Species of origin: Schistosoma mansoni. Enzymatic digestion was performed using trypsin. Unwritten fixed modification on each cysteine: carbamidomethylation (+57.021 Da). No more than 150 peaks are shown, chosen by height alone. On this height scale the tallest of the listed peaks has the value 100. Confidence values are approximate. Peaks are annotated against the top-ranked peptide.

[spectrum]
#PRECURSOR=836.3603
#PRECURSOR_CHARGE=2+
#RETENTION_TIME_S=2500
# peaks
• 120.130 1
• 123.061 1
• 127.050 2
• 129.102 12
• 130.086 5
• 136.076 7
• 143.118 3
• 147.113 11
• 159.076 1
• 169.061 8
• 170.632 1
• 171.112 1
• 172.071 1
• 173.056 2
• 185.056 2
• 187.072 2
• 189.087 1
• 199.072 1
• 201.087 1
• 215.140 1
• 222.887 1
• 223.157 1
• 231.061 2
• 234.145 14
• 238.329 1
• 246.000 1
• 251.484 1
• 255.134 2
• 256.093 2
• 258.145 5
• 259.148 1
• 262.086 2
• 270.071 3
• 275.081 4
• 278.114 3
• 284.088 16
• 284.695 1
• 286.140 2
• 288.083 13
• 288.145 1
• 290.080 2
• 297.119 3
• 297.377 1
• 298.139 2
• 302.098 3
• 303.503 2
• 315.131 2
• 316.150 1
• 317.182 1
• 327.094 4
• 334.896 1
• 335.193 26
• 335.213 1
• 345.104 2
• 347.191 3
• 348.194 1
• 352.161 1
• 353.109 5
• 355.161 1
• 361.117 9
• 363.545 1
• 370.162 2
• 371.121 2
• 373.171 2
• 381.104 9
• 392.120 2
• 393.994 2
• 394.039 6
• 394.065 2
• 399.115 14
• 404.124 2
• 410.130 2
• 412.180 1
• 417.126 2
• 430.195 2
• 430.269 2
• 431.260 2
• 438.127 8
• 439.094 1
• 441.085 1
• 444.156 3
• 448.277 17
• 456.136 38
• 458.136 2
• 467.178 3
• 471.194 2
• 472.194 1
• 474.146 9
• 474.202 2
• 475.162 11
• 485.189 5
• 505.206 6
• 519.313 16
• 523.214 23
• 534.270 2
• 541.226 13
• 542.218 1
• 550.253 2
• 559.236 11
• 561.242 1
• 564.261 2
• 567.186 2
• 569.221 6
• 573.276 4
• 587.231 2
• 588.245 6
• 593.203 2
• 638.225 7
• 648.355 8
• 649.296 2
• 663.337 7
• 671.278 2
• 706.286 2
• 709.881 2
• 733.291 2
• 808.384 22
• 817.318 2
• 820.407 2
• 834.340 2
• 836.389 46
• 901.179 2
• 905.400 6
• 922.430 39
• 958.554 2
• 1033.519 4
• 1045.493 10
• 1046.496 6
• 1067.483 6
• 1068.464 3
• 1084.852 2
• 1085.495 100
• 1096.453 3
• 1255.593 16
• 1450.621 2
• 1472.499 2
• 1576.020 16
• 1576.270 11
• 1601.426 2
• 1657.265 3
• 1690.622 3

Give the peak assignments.
* 147.113 = y1
* 234.145 = y2
* 335.193 = y3
* 448.277 = y4
* 519.313 = y5
* 648.355 = y6
* 808.384 = y7
* 922.430 = y8
* 1085.495 = y9
* 1255.593 = y11
* 187.072 = b2
* 302.098 = b3
* 417.126 = b4
* 474.146 = b5
* 587.231 = b6
* 129.102 = y1-H2O
* 130.086 = y1-NH3
* 317.182 = y3-H2O
* 430.269 = y4-H2O
* 905.400 = y8-NH3
* 1067.483 = y9-H2O
* 1068.464 = y9-NH3
* 169.061 = b2-H2O
* 284.088 = b3-H2O
* 399.115 = b4-H2O
* 456.136 = b5-H2O
* 569.221 = b6-H2O
* 159.076 = a2
* 559.236 = a6
* 143.118 = int GI-CO
* 171.112 = int GI
* 173.056 = int GD
* 189.087 = int TS
* 201.087 = int EA
* 215.140 = int LT
* 231.061 = int DD
* 262.086 = int CE-CO
* 275.081 = int NC
* 278.114 = int YN
* 286.140 = int DGI
* 288.083 = int GDD
* 290.080 = int CE
* 345.104 = int GDDG
* 361.117 = int CEA
* 404.124 = int NCE
* 474.202 = int CEAL
* 475.162 = int NCEA
* 567.186 = int YNCE
* 136.076 = Y immonium

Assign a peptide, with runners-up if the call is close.
EGDDGIYNCEALTSK
ID confidence: 99%

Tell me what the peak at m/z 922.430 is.
What appears at m/z 922.430 is y8, namely the last 8 residues (NCEALTSK), charge 1+.

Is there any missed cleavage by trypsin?
No site was missed.